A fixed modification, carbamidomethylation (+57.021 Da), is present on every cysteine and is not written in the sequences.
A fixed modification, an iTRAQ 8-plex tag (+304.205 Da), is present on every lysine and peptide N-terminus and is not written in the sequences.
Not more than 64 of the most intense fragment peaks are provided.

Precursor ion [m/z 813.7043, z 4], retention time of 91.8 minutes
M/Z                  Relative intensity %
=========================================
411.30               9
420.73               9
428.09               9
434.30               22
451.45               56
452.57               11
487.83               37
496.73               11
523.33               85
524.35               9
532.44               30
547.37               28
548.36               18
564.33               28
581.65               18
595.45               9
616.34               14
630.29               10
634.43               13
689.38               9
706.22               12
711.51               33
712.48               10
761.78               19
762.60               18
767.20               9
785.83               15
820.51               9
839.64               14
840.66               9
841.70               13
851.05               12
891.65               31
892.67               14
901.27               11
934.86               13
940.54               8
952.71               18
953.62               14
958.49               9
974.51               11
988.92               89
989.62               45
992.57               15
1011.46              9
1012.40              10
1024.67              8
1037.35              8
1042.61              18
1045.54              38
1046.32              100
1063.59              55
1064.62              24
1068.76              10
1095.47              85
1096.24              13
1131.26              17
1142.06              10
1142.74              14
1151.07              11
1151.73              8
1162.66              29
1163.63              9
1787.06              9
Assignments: 451.45 y1, 564.33 y2, 711.51 y3, 839.64 y4, 952.71 y5, 1151.73 y7, 988.92 y15(2+), 1095.47 y17(2+), 434.30 b1, 547.37 b2, 634.43 b3, 992.57 b6, 1063.59 b7, 532.44 b7(2+), 1162.66 b8, 851.05 b13(2+), 616.34 b3-H2O, 974.51 b6-H2O, 891.65 b14-H2O(2+) or b5, 1045.54 y16(2+) or b7-H2O, 452.57 y1+i, 712.48 y3+i, 840.66 y4+i, 953.62 y5+i, 1064.62 b7+i, 1163.63 b8+i
First choice: EISQETAVNPVDIVSTLQALQM(ox)LK (99%)
Modified residues: oxidation on M22
Chemical formula: C128[13C]14H243N35[15N]2O46S
Theoretical neutral mass: 3250.7944 Da
Error: -1.9 ppm
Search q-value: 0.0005
Residues the ladder does not order: Q4-T6, P10-I13, V14-L17, Q18-A19

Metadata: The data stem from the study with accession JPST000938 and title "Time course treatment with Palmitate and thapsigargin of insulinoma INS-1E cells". Sample organism: Rattus rattus. Experimental condition: material: INS-1E insulinoma cells; strain: INS-1E. enzyme=trypsin. Peptides were fragmented with CID and the spectra were recorded on LTQ Orbitrap Velos. The fragment scans are low resolution (about ±0.5 m/z).